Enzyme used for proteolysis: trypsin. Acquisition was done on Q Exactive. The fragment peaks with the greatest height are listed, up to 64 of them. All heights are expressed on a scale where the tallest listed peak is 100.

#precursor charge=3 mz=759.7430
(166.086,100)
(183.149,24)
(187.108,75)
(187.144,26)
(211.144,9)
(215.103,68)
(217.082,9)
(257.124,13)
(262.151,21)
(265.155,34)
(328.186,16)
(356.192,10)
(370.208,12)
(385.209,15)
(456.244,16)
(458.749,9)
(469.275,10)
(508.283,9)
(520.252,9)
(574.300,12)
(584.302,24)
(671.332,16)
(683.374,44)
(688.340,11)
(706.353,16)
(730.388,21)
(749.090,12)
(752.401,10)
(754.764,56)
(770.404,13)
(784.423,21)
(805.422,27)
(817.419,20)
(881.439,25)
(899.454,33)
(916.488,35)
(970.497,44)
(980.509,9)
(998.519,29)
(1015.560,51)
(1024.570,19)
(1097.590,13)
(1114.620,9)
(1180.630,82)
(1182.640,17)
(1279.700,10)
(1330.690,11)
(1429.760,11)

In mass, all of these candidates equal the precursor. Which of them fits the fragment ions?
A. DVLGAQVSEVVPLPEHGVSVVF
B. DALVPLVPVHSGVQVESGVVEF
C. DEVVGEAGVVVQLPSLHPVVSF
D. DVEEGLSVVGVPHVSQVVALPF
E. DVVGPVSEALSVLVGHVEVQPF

Choice A, DVLGAQVSEVVPLPEHGVSVVF.

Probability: 0.99
Assignments: 166.09 -> y1; 265.16 -> y2; 970.50 -> y9; 1180.63 -> y11; 1279.70 -> y12; 215.10 -> b2; 328.19 -> b3; 385.21 -> b4; 456.24 -> b5; 584.30 -> b6; 683.37 -> b7; 770.40 -> b8; 899.45 -> b9; 998.52 -> b10; 1097.59 -> b11; 752.40 -> b8-H2O; 881.44 -> b9-H2O; 980.51 -> b10-H2O; 187.11 -> a2; 183.15 -> int(PL-CO); 211.14 -> int(PL); 217.08 -> int(SE); 257.12 -> int(GAQ); 356.19 -> int(GAQV); 370.21 -> int(LGAQ); 520.25 -> int(PEHGV); 574.30 -> int(PLPEH)